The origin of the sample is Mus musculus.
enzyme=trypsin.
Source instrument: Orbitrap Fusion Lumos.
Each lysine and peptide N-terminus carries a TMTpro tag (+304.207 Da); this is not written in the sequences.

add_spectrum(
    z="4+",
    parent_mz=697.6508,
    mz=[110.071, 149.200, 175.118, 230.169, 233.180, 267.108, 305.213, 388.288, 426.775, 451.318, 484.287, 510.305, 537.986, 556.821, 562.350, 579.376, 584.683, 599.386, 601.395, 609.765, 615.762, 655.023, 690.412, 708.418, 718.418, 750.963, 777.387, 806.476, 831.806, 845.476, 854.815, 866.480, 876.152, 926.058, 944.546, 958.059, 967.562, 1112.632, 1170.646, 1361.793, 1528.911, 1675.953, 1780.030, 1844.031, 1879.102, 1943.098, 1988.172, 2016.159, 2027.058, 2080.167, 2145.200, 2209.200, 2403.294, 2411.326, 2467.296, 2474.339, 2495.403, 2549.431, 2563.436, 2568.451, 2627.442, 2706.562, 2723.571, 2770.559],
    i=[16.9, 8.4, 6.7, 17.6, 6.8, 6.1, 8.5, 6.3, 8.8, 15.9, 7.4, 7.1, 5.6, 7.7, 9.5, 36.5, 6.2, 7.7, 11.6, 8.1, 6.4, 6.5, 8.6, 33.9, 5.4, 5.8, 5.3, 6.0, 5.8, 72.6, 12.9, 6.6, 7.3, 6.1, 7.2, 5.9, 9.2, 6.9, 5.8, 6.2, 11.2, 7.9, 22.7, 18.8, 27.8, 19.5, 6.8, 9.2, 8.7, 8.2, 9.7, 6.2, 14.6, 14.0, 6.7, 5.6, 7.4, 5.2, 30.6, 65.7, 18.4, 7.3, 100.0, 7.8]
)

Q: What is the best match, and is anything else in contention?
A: KDDKEM[Oxidation]PAVHEQK
Confidence: 0.99

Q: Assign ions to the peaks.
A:
110.071	immonium H
305.213	cleaved tag
426.775	b(2) 2+
451.318	y(1)
484.287	b(3) 2+
510.305	b(5) 3+
556.821	y(7) 2+
562.350	y(2)-NH3
579.376	y(2)
690.412	y(3)-H2O
708.418	y(3)
845.476	y(4)
944.546	y(5)
967.562	b(3)
1112.632	y(7)
1528.911	b(5)
1675.953	b(6)
1780.030	b(8)-CH4SO
1844.031	b(8)
1879.102	b(9)-CH4SO
1943.098	b(9)
2016.159	b(10)-CH4SO
2080.167	b(10)
2145.200	b(11)-CH4SO
2209.200	b(11)

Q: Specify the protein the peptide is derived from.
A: Triadin (Trdn, E9Q9K5), residues 250 to 262.

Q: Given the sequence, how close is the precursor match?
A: The deviation from the calculated m/z of 697.6508 is -0.1 ppm.

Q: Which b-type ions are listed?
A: b2, b3, b5, b6, b8, b9, b10 and b11.